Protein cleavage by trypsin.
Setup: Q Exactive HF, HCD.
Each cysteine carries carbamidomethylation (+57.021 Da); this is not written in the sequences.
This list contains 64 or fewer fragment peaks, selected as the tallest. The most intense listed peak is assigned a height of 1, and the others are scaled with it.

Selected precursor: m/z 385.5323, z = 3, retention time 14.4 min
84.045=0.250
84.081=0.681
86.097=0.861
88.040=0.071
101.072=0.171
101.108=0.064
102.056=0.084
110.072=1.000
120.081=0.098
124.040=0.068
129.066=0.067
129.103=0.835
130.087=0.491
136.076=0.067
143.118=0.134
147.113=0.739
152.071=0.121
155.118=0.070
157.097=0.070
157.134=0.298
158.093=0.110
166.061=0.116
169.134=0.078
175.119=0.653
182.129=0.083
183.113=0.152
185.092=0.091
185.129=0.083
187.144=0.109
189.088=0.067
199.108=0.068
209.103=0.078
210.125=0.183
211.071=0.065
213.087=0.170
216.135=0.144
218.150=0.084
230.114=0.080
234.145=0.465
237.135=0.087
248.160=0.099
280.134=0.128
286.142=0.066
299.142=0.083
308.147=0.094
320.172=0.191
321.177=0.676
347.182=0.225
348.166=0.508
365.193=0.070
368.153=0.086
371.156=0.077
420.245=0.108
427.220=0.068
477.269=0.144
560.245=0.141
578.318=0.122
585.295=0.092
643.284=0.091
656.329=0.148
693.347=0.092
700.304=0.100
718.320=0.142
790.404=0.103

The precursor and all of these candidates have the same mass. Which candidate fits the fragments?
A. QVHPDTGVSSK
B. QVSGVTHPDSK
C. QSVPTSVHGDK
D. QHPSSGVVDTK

QVHPDTGVSSK, labeled A.

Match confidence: 0.99
What each peak is:
m/z 84.045: immonium Q-NH3
m/z 84.081: immonium K-NH3
m/z 88.040: immonium D
m/z 101.072: a1
m/z 101.108: immonium K
m/z 110.072: immonium H
m/z 129.103: y1-H2O
m/z 130.087: y1-NH3
m/z 147.113: y1
m/z 157.097: internal-GV
m/z 185.092: internal-PD-CO
m/z 210.125: b2-H2O
m/z 213.087: internal-PD
m/z 216.135: y2-H2O
m/z 234.145: y2
m/z 237.135: internal-VH
m/z 280.134: b5-H2O^2
m/z 321.177: y3
m/z 347.182: b3-H2O
m/z 348.166: b3-NH3
m/z 365.193: b3
m/z 371.156: internal-PDTG
m/z 420.245: y4
m/z 477.269: y5
m/z 560.245: b5-NH3
m/z 578.318: y6
m/z 693.347: y7
m/z 718.320: b7-NH3
m/z 790.404: y8